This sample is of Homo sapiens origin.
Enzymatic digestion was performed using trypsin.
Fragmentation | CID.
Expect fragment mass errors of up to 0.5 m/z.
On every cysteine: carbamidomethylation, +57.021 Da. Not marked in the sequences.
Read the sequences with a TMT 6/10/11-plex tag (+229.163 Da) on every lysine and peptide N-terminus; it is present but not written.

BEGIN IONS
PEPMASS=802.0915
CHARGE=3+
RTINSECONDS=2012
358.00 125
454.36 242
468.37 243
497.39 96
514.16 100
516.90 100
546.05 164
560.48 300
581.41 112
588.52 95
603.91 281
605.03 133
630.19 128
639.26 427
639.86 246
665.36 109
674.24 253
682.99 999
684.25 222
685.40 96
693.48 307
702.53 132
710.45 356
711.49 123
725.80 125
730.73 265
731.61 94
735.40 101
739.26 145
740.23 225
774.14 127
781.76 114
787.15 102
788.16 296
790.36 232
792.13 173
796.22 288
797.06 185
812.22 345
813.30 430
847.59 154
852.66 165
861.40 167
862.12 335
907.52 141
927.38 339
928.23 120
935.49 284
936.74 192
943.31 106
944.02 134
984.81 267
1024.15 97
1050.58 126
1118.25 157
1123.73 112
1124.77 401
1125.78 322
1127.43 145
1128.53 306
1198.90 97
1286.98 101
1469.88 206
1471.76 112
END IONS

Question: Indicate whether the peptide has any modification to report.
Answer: No, there is none to report.

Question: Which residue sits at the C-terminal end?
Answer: Arginine [R].

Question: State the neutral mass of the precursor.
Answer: 2403.253 Da = 3 × (m/z − 1.00728).

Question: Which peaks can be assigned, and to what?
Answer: y6 = 812.22, y7 +D = 927.38, y9 +SL = 1127.43, y13 2+ = 735.40, y18 2+ = 1024.15, b1 +Q = 358.00, b2 +R = 514.16, b4 +PV = 710.45, b6 +PQ = 935.49, b6 2+ = 468.37, b7 2+ +P = 516.90, b8 2+ +S = 560.48, b9 2+ +S = 603.91, b10 2+ +A = 639.26, b11 2+ +S = 682.99, b12 2+ +L = 739.26, b14 2+ +DE = 861.40, b15 2+ +Y = 943.31, y5-H2O = 665.36, a6 = 907.52, b5-NH3 or y14-H2O 2+ = 790.36, precursor-H2O 3+ = 796.22, b4 13C = 711.49, y7 13C = 928.23

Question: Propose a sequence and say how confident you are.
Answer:
1. QRPVPQPSSASLDEYTLMR, 99%

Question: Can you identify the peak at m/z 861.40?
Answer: Ion: b14 2+. m/z: 861.40. Corresponds to the first 14 residues (QRPVPQPSSASLDE), charge 2+.

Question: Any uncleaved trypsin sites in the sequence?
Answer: There are none.